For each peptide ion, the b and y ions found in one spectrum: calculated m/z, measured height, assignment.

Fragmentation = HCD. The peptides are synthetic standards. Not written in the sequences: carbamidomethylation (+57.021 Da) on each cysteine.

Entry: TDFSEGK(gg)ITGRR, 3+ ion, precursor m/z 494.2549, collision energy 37
175.12	17	y1
217.08	30	b2
301.69	1	y5++
364.15	1	b3
388.24	2	y3
422.76	5	y6++
451.27	39	y7++
489.29	5	y4
515.79	23	y8++
559.31	81	y9++
602.37	3	y5
632.84	100	y10++
690.35	30	y11++
901.53	1	y7

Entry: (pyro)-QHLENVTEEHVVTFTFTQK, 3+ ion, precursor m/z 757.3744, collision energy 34
147.11	12	y1
249.10	100	b2
275.17	8	y2
362.18	28	b3
376.22	12	y3
486.26	2	y8++
491.22	17	b4
523.29	8	y4
600.77	21	b10++
604.33	4	y10++
605.27	21	b5
624.34	7	y5
650.30	7	b11++
699.84	4	b12++
704.34	17	b6
750.36	4	b13++
771.40	7	y6
783.89	4	y13++
805.38	1	b7
833.43	2	y14++
872.45	13	y7
874.42	2	b15++
890.45	3	y15++
934.43	5	b8
954.97	4	y16++
971.52	24	y8
1011.51	2	y17++
1063.47	11	b9
1070.59	8	y9
1200.53	2	b10
1207.65	3	y10
1336.69	2	y11

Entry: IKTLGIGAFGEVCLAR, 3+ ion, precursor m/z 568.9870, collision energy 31
175.12	9	y1
242.19	5	b2
246.16	15	y2
260.14	7	y4++
309.67	9	y5++
343.23	2	b3
359.24	21	y3
402.71	2	y7++
476.24	9	y8++
513.34	7	b5
519.27	86	y4
618.34	65	y5
626.42	7	b6
683.45	7	b7
747.38	27	y6
754.48	27	b8
796.43	2	y15++
804.40	100	y7
901.55	5	b9
951.47	24	y8
958.57	4	b10
1022.51	3	y9
1079.53	8	y10
1087.61	11	b11

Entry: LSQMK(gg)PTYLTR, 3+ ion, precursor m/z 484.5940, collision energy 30
175.12	8	y1
201.12	13	b2
276.17	9	y2
276.66	1	y4++
329.18	14	b3
351.68	1	b5++
375.71	20	y6++
389.25	23	y3
460.22	5	b4
496.78	11	y7++
532.27	1	b8++
552.31	36	y4
562.30	7	y8++
653.36	24	y5
669.85	6	y10++
702.36	5	b5
750.41	100	y6
992.55	6	y7
1123.59	4	y8

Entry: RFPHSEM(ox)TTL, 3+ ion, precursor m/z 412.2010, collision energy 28
132.10	83	y1
233.15	11	y2
269.65	22	b4++
304.18	15	b2
313.16	21	b5++
377.69	87	b6++
401.23	11	b3
451.20	100	b7++
501.73	16	b8++
538.29	38	b4
552.25	3	b9++
625.32	10	b5
754.36	21	b6